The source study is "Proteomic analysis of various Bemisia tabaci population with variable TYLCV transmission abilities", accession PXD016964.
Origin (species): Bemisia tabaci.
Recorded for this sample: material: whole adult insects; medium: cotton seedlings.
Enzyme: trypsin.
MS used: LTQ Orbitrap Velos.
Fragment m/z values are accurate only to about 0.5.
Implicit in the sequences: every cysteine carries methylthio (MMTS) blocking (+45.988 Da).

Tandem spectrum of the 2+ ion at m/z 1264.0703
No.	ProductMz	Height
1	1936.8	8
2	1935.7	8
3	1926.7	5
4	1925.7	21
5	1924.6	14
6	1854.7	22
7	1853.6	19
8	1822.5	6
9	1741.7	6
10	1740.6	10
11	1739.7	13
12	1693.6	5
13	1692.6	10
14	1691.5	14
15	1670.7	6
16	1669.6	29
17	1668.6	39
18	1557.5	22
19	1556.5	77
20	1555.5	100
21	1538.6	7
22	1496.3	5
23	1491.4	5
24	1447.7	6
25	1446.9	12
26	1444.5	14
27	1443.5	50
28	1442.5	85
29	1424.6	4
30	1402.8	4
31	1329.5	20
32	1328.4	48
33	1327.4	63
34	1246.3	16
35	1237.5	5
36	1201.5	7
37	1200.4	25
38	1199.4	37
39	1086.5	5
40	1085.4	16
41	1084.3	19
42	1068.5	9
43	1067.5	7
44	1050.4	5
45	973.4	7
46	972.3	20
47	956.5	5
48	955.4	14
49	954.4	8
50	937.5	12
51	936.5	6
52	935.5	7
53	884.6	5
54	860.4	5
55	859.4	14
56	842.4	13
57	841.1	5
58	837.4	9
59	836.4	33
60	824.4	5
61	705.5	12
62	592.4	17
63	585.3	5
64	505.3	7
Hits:
#1 AETSDVANAILDGADCVMLSGETAK (prob. 99%)
Cleavages seen: 14 of 24
Precursor neutral mass: 2526.126 Da
Stretches of unproven order: A1-V6, G13-A14, G21-K25
Marked peaks: 505.3 is y5, 592.4 is y6, 836.4 is y8, 935.5 is y9, 1084.3 is y10, 1199.4 is y11, 1327.4 is y13, 1442.5 is y14, 1555.5 is y15, 1668.6 is y16, 1739.7 is y17, 1853.6 is y18, 1924.6 is y19, 859.4 is b9, 972.3 is b10, 1085.4 is b11, 1691.5 is b17, 1822.5 is b18, 1935.7 is b19, 1424.6 is y14-18, 1538.6 is y15-17, 841.1 is b9-18, 954.4 is b10-18, 955.4 is b10-17, 1067.5 is b11-18, 1068.5 is b11-17, 837.4 is y8+i, 860.4 is b9+i, 956.5 is b10-17+i, 973.4 is b10+i, 1086.5 is b11+i, 1556.5 is y15+i, 1669.6 is y16+i, 1692.6 is b17+i, 1740.6 is y17+i, 1854.7 is y18+i, 1925.7 is y19+i, 1936.8 is b19+i